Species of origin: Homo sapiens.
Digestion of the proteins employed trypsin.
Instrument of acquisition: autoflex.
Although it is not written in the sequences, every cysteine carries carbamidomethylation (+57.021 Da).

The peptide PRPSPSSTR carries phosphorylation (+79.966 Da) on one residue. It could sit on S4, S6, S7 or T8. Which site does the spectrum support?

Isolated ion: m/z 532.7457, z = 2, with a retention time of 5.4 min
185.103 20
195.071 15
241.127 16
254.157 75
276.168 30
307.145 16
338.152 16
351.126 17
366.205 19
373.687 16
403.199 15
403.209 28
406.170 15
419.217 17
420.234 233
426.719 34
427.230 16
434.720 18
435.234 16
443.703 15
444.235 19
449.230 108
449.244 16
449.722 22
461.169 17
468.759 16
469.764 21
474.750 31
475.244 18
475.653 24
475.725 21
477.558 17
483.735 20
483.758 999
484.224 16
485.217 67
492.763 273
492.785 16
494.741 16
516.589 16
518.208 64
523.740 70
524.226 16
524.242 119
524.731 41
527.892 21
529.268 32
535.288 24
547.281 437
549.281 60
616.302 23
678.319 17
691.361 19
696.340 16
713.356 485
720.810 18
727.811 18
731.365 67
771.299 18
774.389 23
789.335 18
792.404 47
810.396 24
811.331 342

The ions b4 at 518.208 and y5 at 547.281 fit S4 and not S6. Take b4 at 518.208 and y5 at 547.281: this evidence fits S4 and not S7. The fragment evidence, y2 at 276.168, b4 at 518.208 and y5 at 547.281, agrees with S4 but not with T8. The residue carrying it is S4: PRPS[Phospho]PSSTR.

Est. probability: 99%
Peaks accounted for: 276.17 is y2 | 547.28 is y5 | 811.33 is y7 | 406.17 is y7 2+ | 484.22 is y8 2+ | 254.16 is b2 | 518.21 is b4 | 789.34 is b7 | 529.27 is y5-H2O | 616.30 is y6-H3PO4 | 713.36 is y7-H3PO4 | 435.23 is y8-H3PO4 2+ | 420.23 is b4-H3PO4 | 691.36 is b7-H3PO4 | 792.40 is b8-H3PO4 | 483.76 is parent-H3PO4 2+ | 523.74 is parent-H2O 2+ | 524.24 is parent-NH3 2+